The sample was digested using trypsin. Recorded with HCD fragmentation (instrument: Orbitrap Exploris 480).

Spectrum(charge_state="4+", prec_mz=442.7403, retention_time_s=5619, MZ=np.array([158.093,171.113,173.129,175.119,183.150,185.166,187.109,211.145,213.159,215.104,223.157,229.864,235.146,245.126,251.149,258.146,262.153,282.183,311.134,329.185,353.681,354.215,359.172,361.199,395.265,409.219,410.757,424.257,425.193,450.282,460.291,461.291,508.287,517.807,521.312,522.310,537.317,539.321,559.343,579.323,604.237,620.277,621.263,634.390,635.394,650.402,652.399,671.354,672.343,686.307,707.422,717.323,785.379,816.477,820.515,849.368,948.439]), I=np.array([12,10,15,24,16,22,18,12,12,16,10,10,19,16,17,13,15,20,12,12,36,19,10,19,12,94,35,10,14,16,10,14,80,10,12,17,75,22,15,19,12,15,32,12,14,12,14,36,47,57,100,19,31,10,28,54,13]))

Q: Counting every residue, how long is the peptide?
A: 15 amino acid residues.

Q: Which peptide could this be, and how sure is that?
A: YGREDLDVLGLSFRK
Confidence: very strong, 99%

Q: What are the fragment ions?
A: 707.422 y6, 537.317 y4, 849.368 b7, 410.757 y7²⁺, 621.263 b5, 820.515 y7, 717.323 b6-NH3, 354.215 y6²⁺, 450.282 y3, 425.193 b7²⁺, 948.439 b8, 604.237 b5-NH3, 311.134 b5²⁺, 650.402 y5, 517.807 y9²⁺, 460.291 y8²⁺
Apparently also in the isolation window: EKPLALYVFSR [z=3] - 175.119 y1, 258.146 b2, 262.153 y2, 409.219 y3, 508.287 y4, 539.321 b5, 671.354 y5